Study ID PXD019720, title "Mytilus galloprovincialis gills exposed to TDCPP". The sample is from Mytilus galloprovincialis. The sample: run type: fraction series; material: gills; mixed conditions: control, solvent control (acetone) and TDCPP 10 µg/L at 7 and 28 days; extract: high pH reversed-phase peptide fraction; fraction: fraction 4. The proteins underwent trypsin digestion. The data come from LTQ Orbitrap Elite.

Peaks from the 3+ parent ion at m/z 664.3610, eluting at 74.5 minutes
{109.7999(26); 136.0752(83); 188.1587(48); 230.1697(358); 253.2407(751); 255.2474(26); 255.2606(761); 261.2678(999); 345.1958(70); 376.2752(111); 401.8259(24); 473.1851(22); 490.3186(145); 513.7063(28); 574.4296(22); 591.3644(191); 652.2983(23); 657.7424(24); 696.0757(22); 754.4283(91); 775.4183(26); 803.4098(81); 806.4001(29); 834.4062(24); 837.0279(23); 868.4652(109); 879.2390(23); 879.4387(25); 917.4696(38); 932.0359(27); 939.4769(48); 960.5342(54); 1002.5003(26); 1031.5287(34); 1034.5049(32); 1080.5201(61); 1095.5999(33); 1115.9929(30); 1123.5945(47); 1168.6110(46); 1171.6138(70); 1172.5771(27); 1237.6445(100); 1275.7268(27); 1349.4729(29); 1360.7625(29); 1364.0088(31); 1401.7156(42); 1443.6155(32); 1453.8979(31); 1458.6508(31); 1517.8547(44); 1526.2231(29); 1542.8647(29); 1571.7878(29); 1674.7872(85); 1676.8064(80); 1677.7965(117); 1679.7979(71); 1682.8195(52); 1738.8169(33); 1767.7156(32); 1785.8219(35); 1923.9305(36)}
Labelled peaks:
- cleaved tag, 230.17
- y(3), 591.36
- y(2), 490.32
- y(1), 376.28
- y(5), 868.47
- b(6), 1237.64
- y(4), 754.43
- immonium Y, 136.08
- b(1), 345.20
- b(4), 960.53
- b(5), 1123.59
- y(6), 1031.53
- a(5), 1095.60
Best match: [+229.1629]-DK[+229.1629]EEYNYTNK[+229.1629] (high, 99%)
PTMs: a TMT 6/10/11-plex tag on the N-terminus, a TMT 6/10/11-plex tag on K2 and a TMT 6/10/11-plex tag on K10
Chemical formula: C80[13C]12H142N17[15N]3O28
Calculated mass: 1990.0616 Da
Mass error: -0.2 ppm
Matched intensity: 25%
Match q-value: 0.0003
Species: Mytilus galloprovincialis
Measured neutral mass: 1990.061 Da